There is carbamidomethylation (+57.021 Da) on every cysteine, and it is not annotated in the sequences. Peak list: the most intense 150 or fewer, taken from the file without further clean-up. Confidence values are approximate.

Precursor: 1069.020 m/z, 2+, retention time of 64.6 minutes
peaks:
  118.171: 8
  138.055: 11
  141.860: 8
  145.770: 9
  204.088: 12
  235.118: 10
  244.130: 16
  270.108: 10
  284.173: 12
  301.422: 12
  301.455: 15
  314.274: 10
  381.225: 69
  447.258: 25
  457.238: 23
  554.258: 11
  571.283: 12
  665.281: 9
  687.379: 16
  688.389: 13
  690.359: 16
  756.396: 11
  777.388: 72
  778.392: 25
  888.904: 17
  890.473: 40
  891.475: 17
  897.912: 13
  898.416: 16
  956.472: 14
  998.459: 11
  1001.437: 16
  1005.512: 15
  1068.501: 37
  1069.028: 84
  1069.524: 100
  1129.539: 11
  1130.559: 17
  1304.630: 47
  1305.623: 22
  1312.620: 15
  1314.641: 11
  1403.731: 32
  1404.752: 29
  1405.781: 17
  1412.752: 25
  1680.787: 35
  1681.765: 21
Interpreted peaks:
y2 284.173
y3 381.225
y6 756.396
y8 956.472
y11 1304.630
y14 1680.787
b2 244.130
b4 457.238
b5 571.283
b5-NH3 554.258
y11 isotope 1305.623
Suggested sequence: DKNVNYVNAYAEFVEPHK
Assignment confidence: high, 90%
Other possibilities: none in contention
PTMs: none | Elemental formula: C97H141N25O30 | Calculated mass: 2136.0276 Da | Bond coverage: 8 of 17 | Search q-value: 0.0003 | Source protein: thioredoxin-disulfide reductase (NADPH) (txnrd3, A0A8M1PCD1) | Order not fixed by the main ion series: D1-K2, N3-V4, Y6-V7, N8-Y10, A11-E12, F13-E15, H17-K18

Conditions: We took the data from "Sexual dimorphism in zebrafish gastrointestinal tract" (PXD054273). The biological source of the sample is Danio rerio. Recorded for this sample: material: gastrointestinal tract. enzyme=trypsin. For these measurements the instrument was Q Exactive HF and fragmentation was done by HCD.